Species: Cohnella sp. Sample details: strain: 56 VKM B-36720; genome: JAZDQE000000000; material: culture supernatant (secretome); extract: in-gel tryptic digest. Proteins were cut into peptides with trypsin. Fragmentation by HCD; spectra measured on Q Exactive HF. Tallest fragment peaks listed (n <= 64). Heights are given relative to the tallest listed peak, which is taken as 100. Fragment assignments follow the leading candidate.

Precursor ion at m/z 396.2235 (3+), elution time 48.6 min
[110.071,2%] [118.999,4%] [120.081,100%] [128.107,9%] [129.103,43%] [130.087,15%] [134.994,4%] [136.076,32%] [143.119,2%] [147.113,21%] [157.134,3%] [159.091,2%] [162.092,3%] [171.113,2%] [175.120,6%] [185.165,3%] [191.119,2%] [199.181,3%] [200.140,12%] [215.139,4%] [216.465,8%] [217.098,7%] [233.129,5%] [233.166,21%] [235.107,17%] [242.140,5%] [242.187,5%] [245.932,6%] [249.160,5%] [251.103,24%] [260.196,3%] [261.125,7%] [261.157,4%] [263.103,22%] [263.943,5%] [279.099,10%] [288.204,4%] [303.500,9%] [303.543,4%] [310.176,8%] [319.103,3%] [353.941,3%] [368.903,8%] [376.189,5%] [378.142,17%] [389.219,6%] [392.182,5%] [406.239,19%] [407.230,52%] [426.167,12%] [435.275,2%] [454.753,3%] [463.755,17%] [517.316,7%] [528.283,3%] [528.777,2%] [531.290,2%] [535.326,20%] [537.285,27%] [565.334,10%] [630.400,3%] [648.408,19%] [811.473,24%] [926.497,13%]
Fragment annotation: 147.113 = y1, 310.176 = y2, 407.230 = y3, 535.326 = y4, 648.408 = y5, 811.473 = y6, 406.239 = y6 2+, 926.497 = y7, 463.755 = y7 2+, 537.285 = y8 2+, 261.157 = b2, 376.189 = b3, 129.103 = y1-H2O, 130.087 = y1-NH3, 389.219 = y3-H2O, 517.316 = y4-H2O, 454.753 = y7-H2O 2+, 528.283 = y8-H2O 2+, 528.777 = y8-NH3 2+, 233.166 = a2, 233.129 = internal PY-CO, 235.107 = internal FD-CO, 242.187 = internal LK, 251.103 = internal DY-CO, 261.125 = internal PY, 263.103 = internal FD, 279.099 = internal DY, 392.182 = internal DYL, 426.167 = internal FDY, 120.081 = imm F, 136.076 = imm Y
Candidate sequences: {"LFDYLKPYK": "99%"}
Modified residues: none
Intensity explained: 77%
Bond coverage: 8 of 8
Protein: ABC transporter ATP-binding protein (KB449_11325, A0ABT6TFE0)
Residues whose order the peaks leave open: none